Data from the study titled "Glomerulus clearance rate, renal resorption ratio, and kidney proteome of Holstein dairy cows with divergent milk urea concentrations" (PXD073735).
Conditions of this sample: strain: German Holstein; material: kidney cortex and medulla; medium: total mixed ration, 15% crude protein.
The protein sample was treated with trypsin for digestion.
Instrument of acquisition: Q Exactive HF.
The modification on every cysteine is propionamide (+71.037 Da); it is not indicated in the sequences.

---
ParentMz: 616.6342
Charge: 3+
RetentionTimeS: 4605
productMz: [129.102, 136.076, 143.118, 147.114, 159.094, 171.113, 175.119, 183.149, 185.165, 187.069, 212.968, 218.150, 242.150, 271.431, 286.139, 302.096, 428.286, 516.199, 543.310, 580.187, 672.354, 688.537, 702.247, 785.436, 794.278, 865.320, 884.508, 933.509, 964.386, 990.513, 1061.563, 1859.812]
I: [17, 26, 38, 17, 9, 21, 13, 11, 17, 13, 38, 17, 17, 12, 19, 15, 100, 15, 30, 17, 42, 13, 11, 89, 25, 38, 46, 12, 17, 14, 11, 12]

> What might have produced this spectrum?
YDDGEVDAVVLEDPLAK (very high)

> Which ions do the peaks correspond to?
129.102 → y(1)-18
136.076 → immonium Y
143.118 → int AV-28
147.114 → y(1)
171.113 → int AV
187.069 → int GE
218.150 → y(2)
286.139 → int GEV
302.096 → int DGE
428.286 → y(4)
543.310 → y(5)
580.187 → b(5)
672.354 → y(6)
785.436 → y(7)
794.278 → b(7)
865.320 → b(8)
884.508 → y(8)
964.386 → b(9)

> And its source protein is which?
Amine oxidase (AOC1, Q3MHQ1), residues 258 to 274.